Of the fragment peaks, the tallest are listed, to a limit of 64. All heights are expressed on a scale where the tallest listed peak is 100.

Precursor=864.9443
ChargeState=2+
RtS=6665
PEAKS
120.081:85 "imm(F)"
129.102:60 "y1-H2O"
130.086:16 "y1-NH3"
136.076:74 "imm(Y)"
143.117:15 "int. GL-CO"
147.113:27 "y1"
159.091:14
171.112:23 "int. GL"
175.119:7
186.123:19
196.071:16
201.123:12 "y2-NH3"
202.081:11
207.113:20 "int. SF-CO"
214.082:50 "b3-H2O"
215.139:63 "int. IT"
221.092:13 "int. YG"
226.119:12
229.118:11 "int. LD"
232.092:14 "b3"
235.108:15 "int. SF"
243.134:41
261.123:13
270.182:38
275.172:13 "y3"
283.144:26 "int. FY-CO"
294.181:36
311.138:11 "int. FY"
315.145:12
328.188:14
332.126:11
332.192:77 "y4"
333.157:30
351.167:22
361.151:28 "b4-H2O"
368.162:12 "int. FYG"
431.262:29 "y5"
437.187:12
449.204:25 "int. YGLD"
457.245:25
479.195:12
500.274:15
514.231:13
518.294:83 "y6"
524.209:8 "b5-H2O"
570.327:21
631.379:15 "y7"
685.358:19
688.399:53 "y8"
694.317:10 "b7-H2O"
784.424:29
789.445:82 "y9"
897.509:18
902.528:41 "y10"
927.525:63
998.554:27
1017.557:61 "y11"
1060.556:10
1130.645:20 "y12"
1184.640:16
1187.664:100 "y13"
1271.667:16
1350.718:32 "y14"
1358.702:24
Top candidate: GSSFYGLDITGISVGGAK [confident, 99%]
Modified residues: none; Molecular formula: C77H121N19O26; Intensity explained: 67%; Measured neutral mass: 1727.874 Da
Probably mixed in: LEESGKPYVTDNSNYIVDLYFK (3+), giving 243.134 b2 | 294.181 y2 | 457.245 y3 | 570.327 y4 | 685.358 y5 | 784.424 y6 | 897.509 y7

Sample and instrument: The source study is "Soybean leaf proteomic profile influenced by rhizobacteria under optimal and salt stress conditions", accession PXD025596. The sample originates from Glycine max. The sample: material: leaf; setting: growth chamber, vermiculite; time: 28 days after planting. Proteins were digested with trypsin. Note that the instrument was Q Exactive HF.